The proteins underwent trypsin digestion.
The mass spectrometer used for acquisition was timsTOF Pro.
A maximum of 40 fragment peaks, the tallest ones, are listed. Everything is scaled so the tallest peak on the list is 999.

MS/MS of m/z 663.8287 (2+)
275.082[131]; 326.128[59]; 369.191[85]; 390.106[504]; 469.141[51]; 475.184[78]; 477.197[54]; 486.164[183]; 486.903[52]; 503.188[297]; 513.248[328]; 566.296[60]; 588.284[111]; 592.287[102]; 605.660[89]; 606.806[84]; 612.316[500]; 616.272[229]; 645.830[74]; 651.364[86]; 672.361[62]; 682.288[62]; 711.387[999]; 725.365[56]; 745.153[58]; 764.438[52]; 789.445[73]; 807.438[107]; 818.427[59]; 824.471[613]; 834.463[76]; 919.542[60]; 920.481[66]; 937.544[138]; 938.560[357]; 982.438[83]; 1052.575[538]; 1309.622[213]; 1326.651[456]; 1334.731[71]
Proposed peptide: NC(+57.02)DLIVVGSHGR, firm
Elemental formula: C54H91N19O18S
Intensity explained: 70%
Measured neutral mass: 1325.643 Da
Residues whose order the peaks leave open: G8-R12
Labelled peaks: 275.082 -> b2, 390.106 -> b3, 486.164 -> b4-NH3, 503.188 -> b4, 513.248 -> y5, 606.806 -> y11²⁺, 612.316 -> y6, 616.272 -> b5, 711.387 -> y7, 807.438 -> y8-NH3, 824.471 -> y8, 919.542 -> y9-H2O, 937.544 -> y9, 1052.575 -> y10, 1326.651 -> p